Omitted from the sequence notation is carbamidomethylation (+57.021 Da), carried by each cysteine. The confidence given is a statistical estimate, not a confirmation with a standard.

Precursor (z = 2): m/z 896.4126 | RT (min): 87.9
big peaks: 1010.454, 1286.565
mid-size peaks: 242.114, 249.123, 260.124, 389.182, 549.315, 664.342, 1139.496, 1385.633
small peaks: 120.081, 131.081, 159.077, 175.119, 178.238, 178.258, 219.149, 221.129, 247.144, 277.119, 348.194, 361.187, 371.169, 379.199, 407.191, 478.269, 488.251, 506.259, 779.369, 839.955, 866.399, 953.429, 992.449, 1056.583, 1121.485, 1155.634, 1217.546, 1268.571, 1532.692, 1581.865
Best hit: SATFVFEGSSDDFNIR
Chance of being right: 0.99
Modified residues: none
Molecular formula: C79H114N20O28
Calculated monoisotopic mass: 1790.8111 Da
Precursor error: -0.3 ppm
Intensity explained: 87%
Cleavages seen: 12 of 15
Observed mass: 1790.811 Da
Peak annotations:
- 175.12: y1
- 549.32: y4
- 664.34: y5
- 779.37: y6
- 866.40: y7
- 953.43: y8
- 1010.45: y9
- 1139.50: y10
- 1286.57: y11
- 1385.63: y12
- 1532.69: y13
- 159.08: b2
- 260.12: b3
- 407.19: b4
- 506.26: b5
- 992.45: y9-H2O
- 1121.49: y10-H2O
- 242.11: b3-H2O
- 389.18: b4-H2O
- 488.25: b5-H2O
- 131.08: a2
- 379.20: a4
- 478.27: a5
- 219.15: int(FV-CO)
- 221.13: int(TF-CO)
- 247.14: int(FV)
- 249.12: int(TF)
- 277.12: int(FE)
- 348.19: int(TFV)
- 120.08: F immonium

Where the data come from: Sample: Moorella thermoacetica ATCC 39073. Sample conditions: strain: ATCC 39073. Enzymatic digestion was performed using trypsin. MS/MS on Orbitrap Fusion Lumos, fragmentation by HCD.